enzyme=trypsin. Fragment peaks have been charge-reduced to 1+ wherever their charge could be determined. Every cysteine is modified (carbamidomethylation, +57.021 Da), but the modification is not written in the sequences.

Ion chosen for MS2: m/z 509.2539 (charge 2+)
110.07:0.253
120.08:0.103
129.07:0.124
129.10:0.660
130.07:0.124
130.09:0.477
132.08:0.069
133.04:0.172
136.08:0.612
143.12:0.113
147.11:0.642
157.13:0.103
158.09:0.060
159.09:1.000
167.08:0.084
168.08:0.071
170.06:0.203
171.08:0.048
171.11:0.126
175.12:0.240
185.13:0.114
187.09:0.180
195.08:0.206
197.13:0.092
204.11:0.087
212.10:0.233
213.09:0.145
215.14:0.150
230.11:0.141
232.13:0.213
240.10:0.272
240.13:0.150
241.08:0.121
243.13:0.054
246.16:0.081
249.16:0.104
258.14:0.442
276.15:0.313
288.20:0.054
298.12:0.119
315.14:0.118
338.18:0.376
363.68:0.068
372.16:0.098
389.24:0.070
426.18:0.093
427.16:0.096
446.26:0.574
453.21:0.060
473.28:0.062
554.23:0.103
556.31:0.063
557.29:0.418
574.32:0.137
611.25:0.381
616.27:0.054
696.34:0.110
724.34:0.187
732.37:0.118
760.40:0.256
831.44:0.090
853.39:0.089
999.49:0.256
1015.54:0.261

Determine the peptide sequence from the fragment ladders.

Taking the precursor at m/z 509.2539 with its charge of 2+, we get a neutral mass of 1016.493 Da.

Stepping through the y ions from the C-terminus, beginning from water plus a proton (19.018):
y1 147.11: +128.09 = K
y2 276.15: +129.04 = E
y3 389.24: +113.09 = L/I
y4 446.26: +57.02 = G
y5 574.32: +128.06 = Q
y6 760.40: +186.08 = W
From the final y ion to the full peptide (MH+): 257.10 = maybe A + W, or C(+57.02) + P, or E + Q; order not shown

Putting the steps together: (257.10 Da)WQGLEK. This is not a full sequence. Any L could be I.

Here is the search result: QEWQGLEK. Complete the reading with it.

257.10 = QE (calculated 257.101)
Calculated mass 1016.493 Da; observed 1016.493 Da.

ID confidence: near certain
Peak identities: imm W = 159.09; y1-H2O = 129.10; y1 = 147.11; y4 = 446.26; y1-NH3 = 130.09; y2-H2O = 258.14; y5-NH3 = 557.29; b5-H2O = 611.25; y2 = 276.15; b2-H2O = 240.10; y6 = 760.40; b6-H2O = 724.34; internal LE-CO = 215.14; a2 = 230.11; y5 = 574.32; internal GL = 171.11; b2-NH3 = 241.08; internal WQ = 315.14; internal GL-CO = 143.12; b4-H2O = 554.23; b3-NH3 = 427.16; b3-H2O = 426.18; b7-H2O = 853.39; y3 = 389.24; y5-H2O = 556.31; internal LE = 243.13